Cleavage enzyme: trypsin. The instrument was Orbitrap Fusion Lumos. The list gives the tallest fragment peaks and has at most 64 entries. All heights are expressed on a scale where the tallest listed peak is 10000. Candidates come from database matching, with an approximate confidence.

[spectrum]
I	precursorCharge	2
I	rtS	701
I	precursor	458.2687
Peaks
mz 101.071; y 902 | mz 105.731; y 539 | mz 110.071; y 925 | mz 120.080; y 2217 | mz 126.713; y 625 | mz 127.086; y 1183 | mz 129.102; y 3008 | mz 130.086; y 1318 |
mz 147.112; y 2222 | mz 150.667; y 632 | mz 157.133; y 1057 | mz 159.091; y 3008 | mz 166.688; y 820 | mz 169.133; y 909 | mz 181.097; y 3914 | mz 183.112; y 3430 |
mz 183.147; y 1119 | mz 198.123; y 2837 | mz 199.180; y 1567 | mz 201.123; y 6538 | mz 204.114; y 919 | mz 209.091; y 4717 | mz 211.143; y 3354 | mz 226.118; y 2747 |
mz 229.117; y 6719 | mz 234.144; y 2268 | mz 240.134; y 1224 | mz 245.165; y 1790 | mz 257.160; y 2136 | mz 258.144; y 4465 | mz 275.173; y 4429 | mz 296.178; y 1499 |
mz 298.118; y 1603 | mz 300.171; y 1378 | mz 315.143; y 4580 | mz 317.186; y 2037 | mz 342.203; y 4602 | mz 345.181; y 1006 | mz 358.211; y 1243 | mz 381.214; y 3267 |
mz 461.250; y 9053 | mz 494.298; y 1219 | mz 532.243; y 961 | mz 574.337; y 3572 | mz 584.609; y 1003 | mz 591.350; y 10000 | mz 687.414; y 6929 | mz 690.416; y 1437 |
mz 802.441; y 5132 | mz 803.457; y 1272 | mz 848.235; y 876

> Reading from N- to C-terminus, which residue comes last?
Lysine, i.e. K.

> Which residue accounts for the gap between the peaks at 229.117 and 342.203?
The interval measures 113.086 and matches leucine or isoleucine (L/I), residue mass 113.084.

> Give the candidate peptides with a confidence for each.
  LDLLWQK (firm, 99%)

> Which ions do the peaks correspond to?
Imm-Q 101.071, y1-18 129.102, y1-17 130.086, y1 147.112, Imm-W 159.091, a2 201.123, b2 229.117, y2-18 257.160, y2-17 258.144, y2 275.173, internal-LW 300.171, internal-WQ 315.143, b3 342.203, y3 461.250, y4 574.337, y5 687.414, y6 802.441

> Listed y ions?
y1, y2, y3, y4, y5 and y6.

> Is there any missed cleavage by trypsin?
No missed sites.

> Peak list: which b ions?
b2 and b3.